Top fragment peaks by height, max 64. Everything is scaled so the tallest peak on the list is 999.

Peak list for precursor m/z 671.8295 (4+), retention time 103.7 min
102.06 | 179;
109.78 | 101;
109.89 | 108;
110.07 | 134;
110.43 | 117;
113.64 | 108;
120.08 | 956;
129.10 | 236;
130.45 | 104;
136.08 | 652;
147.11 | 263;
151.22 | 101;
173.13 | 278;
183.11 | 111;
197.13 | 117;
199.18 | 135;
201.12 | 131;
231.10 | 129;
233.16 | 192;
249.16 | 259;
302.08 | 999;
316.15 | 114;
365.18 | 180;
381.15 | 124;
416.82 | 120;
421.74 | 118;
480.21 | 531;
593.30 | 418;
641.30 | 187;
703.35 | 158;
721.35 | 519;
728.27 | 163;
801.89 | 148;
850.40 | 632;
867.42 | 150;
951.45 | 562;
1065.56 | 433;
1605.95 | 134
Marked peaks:
m/z 147.11: y1
m/z 365.18: y3
m/z 480.21: y4
m/z 593.30: y5
m/z 721.35: y6
m/z 850.40: y7
m/z 951.45: y8
m/z 641.30: b5
m/z 703.35: b11(2+)
m/z 867.42: b15(2+)
m/z 129.10: y1-18
m/z 801.89: b14-18(2+)
m/z 233.16: a2
m/z 173.13: SL-28 internal
m/z 183.11: SL-18 internal
m/z 201.12: SL internal
m/z 231.10: TE internal
m/z 316.15: LDS internal
m/z 381.15: HNE internal
m/z 102.06: Imm-E
m/z 110.07: Imm-H
m/z 120.08: Imm-F
Call: IFHNELKDFFNAGSLTEQLDSMK (0.90)
Mods: none
Formula: C120H182N30O38S
Bonds covered: 9 of 22
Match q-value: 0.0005
Neutral mass: 2683.289 Da
Stretches of unproven order: I1-E5, L6-N11, A12-L15, S21-M22

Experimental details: The specimen is from Arabidopsis thaliana. The sample: strain: Columbia-0; genotype: wild type. Protease used: trypsin. The mass spectrometer used was Q Exactive HF, with HCD as the fragmentation method.